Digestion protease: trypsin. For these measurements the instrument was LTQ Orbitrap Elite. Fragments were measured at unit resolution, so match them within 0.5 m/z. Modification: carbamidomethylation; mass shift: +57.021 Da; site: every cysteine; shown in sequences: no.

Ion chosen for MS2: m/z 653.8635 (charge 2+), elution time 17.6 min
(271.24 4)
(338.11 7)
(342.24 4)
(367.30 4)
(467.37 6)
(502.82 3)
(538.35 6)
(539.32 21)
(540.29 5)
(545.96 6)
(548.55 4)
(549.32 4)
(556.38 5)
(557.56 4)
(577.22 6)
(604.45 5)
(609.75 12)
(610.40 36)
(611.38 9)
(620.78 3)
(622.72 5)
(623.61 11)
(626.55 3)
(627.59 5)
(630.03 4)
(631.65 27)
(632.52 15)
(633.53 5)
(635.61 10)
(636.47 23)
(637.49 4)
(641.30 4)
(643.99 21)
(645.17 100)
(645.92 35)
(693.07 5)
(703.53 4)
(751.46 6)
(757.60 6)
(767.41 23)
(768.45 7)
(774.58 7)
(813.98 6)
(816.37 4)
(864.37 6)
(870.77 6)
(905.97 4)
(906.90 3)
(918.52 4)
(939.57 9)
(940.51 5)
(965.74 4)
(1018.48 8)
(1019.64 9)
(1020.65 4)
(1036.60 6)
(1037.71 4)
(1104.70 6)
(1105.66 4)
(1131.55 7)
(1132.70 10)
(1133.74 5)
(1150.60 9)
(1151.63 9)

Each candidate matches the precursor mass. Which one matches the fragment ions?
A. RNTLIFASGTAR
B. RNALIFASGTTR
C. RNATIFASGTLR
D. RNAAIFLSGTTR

It's C: RNATIFASGTLR.

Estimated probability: 99%
Assigned peaks: 342.24 = b3, 538.35 = b5-H2O, 539.32 = b5-NH3, 540.29 = b5-NH3 M+1, 556.38 = b5, 604.45 = y6, 645.17 = precursor-H2O^2+, 703.53 = b6, 751.46 = y7, 757.60 = b7-NH3, 774.58 = b7, 918.52 = b9, 965.74 = y9, 1019.64 = b10, 1020.65 = b10 M+1, 1036.60 = y10, 1037.71 = y10 M+1, 1104.70 = a11, 1132.70 = b11, 1150.60 = y11, 1151.63 = y11 M+1